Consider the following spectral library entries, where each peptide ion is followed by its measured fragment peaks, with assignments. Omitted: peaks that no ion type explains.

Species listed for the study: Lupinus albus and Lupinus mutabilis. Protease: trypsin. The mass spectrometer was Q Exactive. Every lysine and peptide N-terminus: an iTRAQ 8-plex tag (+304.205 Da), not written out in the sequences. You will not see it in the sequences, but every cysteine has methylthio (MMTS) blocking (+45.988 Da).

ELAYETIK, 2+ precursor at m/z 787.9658
136.078/293 Y immonium
305.213/385 intact tag
434.255/603 b1
451.318/999 y1
564.404/122 y2
618.378/247 b3
779.462/169 precursor-NH3^2+
781.438/125 b4
910.483/159 b5
957.549/114 y5
993.520/114 b6-H2O
1011.534/135 b6
1028.593/139 y6
1141.675/157 y7
Conf.: very high, 99%

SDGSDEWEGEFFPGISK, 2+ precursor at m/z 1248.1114
245.130/16 int FP
305.211/114 intact tag
392.245/125 b1
451.317/317 y1
507.271/587 b2
538.349/384 y2
564.293/64 b3
708.456/79 y4
766.351/423 b5
805.506/999 y5
895.393/259 b6
952.575/209 y6
1053.483/79 a7
1081.470/168 b7
1099.647/140 y7
1210.511/272 b8
1239.111/238 precursor-H2O^2+
1267.538/80 b9
1285.717/166 y9
1396.577/326 b10
1414.747/73 y10
1543.636/287 b11
1600.812/88 y11
1662.711/91 a12
1672.693/63 b12-H2O
1690.713/440 b12
1729.850/100 y12
1957.859/76 b15
Conf.: very high, 99%

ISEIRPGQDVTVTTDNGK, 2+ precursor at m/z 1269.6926
305.212/128 intact tag
418.297/160 b1
451.317/156 y1
508.339/999 y2
634.371/108 b3
747.459/41 b4
886.535/47 b5-NH3
903.555/108 b5
1261.182/693 precursor-NH3^2+
1300.714/284 b9
1599.901/76 b12
1917.018/461 b15
Conf.: high, 90%